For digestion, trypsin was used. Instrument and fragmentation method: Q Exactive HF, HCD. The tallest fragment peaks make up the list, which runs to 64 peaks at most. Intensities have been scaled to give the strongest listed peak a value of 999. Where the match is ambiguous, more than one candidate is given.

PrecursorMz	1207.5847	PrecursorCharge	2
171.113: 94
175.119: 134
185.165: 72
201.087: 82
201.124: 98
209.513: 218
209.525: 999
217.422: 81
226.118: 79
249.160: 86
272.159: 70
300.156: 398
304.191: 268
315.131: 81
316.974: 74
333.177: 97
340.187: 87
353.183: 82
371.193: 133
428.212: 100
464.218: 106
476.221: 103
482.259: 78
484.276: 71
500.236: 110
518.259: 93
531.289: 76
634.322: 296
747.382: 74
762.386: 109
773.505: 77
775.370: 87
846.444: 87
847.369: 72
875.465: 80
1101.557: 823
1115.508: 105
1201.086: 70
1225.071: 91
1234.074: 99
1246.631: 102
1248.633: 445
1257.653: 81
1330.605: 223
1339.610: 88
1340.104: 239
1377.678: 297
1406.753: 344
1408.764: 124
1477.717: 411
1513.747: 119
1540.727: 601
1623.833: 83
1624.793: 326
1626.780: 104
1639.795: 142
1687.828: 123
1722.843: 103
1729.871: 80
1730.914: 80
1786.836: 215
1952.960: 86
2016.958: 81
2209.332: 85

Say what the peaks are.
272.159 a3
300.156 b3
333.177 y3
340.187 int. PEL
353.183 int. ELQ-H2O
371.193 int. ELQ
428.212 int. ELQG
464.218 y4
476.221 int. VTQM(+15.99)
482.259 b5-H2O
634.322 y6
762.386 y7
775.370 b7
875.465 y8
1101.557 y10
1248.633 y11
1377.678 y12
1540.727 y13
1639.795 y14
1722.843 y15-CH4SO
1786.836 y15

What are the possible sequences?
#1 ADLVTQM(+15.99)VYEFPELQGIMGEK	very high

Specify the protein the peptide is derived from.
Glycine--tRNA ligase beta subunit (glyS, Q55690), residues 400 to 420.